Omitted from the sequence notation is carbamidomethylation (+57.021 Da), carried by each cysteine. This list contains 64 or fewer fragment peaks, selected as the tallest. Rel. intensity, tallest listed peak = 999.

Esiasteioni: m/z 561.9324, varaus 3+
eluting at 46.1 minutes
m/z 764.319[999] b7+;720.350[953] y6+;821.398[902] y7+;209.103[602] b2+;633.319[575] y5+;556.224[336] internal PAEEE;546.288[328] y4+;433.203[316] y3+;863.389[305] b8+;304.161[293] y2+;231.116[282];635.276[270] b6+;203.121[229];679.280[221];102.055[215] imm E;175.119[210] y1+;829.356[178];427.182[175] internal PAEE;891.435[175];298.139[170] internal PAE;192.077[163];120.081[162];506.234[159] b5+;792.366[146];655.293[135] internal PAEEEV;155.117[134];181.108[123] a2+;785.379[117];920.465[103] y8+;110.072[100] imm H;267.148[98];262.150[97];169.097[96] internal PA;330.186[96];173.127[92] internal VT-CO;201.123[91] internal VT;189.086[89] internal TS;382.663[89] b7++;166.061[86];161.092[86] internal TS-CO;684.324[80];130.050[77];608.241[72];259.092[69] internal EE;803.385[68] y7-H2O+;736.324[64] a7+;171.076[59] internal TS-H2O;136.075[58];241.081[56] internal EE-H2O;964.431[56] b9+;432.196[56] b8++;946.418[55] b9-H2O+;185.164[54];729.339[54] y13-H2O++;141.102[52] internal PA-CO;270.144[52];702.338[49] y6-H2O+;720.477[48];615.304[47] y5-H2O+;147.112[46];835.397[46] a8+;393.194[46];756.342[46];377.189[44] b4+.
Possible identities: {"AHPAEEEVTSSLEER": "99%"}
Theoretical neutral mass: 1682.7748 Da
Bonds covered: 12 of 14
Neutral mass: 1682.775 Da
Order not shown by the fragments: A1-H2, P3-A4
Looks chimeric with: VMVIACADSR (2+), giving b2+ at 231.116, y2+ at 262.150, b3+ at 330.186, y5+ at 608.241, y6+ at 679.280, y7+ at 792.366, y8+ at 891.435

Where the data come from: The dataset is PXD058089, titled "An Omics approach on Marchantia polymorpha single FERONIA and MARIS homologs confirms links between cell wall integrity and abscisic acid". In terms of species, the sample is from Marchantia polymorpha. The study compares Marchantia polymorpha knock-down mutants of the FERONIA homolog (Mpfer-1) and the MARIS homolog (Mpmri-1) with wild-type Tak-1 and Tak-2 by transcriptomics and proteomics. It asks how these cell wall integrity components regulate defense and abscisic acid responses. Sample details: run type: fraction series; material: thallus with rhizoids; pooled conditions: Tak-1, Tak-2, Mpfer-1, Mpmri-1; extract: strong cation exchange fractionation; fraction: SCX fraction 7. Protein digestion was performed with trypsin. Instrument: Q Exactive Plus; fragmentation: HCD.